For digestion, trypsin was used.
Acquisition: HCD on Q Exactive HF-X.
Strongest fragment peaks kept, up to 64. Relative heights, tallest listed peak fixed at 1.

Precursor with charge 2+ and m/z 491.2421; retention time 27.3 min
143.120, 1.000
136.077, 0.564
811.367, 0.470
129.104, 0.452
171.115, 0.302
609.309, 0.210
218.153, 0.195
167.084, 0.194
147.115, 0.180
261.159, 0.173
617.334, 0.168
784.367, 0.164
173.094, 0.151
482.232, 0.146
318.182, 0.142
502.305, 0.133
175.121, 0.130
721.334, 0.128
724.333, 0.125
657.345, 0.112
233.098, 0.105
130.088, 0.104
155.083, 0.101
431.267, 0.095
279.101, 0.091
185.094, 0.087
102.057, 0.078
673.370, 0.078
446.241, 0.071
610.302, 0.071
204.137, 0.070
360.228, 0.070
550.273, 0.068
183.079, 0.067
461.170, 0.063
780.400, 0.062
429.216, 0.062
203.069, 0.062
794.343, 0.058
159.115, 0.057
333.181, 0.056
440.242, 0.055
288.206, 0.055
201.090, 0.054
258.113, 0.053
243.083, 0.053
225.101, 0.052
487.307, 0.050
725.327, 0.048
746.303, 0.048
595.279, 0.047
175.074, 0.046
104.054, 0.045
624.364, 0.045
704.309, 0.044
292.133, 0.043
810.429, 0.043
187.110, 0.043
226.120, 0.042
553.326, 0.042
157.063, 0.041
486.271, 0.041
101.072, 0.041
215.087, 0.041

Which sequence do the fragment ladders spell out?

Neutral precursor mass: 980.470 Da, from m/z 491.2421 at charge 2+.

Reading from the C-terminal end, the y series starts at water plus a proton (19.018):
y1 147.115: +128.097 = K
y2 204.137: +57.022 = G
y3 318.182: +114.045 = N
y4 446.241: +128.059 = Q
y5 609.309: +163.068 = Y
y6 724.333: +115.024 = D
y7 811.367: +87.034 = S
From the last y ion to the whole peptide (MH+): 170.11 = possibly A + V, or G + L/I (order not shown)

So far the sequence reads [gap 170.11]SDYQNGK, with masses in place of the unread parts.

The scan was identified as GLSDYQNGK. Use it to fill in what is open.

170.11 Da is GL, whose residues add up to 170.106.
Whole peptide: calculated 980.456 Da, measured 980.470.

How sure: almost certain, 99%
Fragment assignments: 101.07 -> Imm-Q, 129.10 -> y1-H2O, 130.09 -> y1-NH3, 136.08 -> Imm-Y, 143.12 -> a2, 147.12 -> y1, 171.12 -> b2, 175.07 -> SD-CO internal, 187.11 -> y2-NH3, 203.07 -> SD internal, 204.14 -> y2, 279.10 -> DY internal, 292.13 -> YQ internal, 318.18 -> y3, 429.22 -> y4-NH3, 446.24 -> y4, 482.23 -> p-H2O++, 609.31 -> y5, 724.33 -> y6, 794.34 -> y7-NH3, 811.37 -> y7